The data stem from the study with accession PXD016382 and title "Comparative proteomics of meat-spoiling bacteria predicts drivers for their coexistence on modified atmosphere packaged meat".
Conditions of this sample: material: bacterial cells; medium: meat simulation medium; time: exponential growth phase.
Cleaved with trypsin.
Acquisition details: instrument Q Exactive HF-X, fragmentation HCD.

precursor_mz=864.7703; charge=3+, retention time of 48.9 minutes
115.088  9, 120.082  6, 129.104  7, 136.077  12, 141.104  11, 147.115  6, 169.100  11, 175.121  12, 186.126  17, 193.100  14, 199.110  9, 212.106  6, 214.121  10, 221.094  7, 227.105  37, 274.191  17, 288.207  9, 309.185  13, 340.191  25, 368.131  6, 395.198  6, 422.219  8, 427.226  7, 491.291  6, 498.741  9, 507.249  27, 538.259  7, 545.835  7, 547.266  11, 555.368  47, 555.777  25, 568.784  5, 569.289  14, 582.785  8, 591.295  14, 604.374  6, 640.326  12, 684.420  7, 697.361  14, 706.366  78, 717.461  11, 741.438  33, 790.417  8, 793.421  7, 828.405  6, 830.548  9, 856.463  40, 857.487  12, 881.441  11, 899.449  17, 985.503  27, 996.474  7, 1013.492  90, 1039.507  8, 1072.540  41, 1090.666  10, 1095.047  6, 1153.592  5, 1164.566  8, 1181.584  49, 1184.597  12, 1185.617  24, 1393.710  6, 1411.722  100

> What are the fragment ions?
175.121 → y1+ +R
288.207 → y2+ +I
555.368 → y5+ +PGI
741.438 → y7+ +GE
856.463 → y8+ +N[Deamidated]
985.503 → y9+ +E
1072.540 → y10+ +S
1185.617 → y11+ +L
1411.722 → y13+ +PE
706.366 → y13++
790.417 → y15++ +PA
422.219 → b4+
569.289 → b5+ +F
640.326 → b6+ +A
828.405 → b8+ +TS
899.449 → b9+ +A
1013.492 → b10+ +N
507.249 → b10++
555.777 → b11++ +P
1181.584 → b12+ +A
591.295 → b12++
1393.710 → y13-H2O+
697.361 → y13-H2O++
881.441 → b9-H2O+
996.474 → b10-NH3+
498.741 → b10-NH3++
547.266 → b11-NH3++
1164.566 → b12-NH3+
582.785 → b12-NH3++
1153.592 → a12+
141.104 → PA-CO internal
169.100 → PA internal
199.110 → PE-CO internal
212.106 → NP internal
227.105 → PE internal
340.191 → PEL internal
395.198 → PAPE internal
427.226 → PELS internal
120.082 → F immonium

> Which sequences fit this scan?
GNIHFATSANPAPELSEN[Deamidated]GEPGIIR
ID confidence: confident, 99%

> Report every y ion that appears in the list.
y1, y2, y5, y7, y8, y9, y10, y11, y13 and y15.

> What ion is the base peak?
m/z 1411.722 corresponds to y13+, i.e. the last 13 residues (PELSENGEPGIIR), charge 1+.

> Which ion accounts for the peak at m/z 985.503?
The ion at m/z 985.503 is y9+, corresponding to the last 9 residues (ENGEPGIIR), charge 1+.

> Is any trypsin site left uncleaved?
Zero.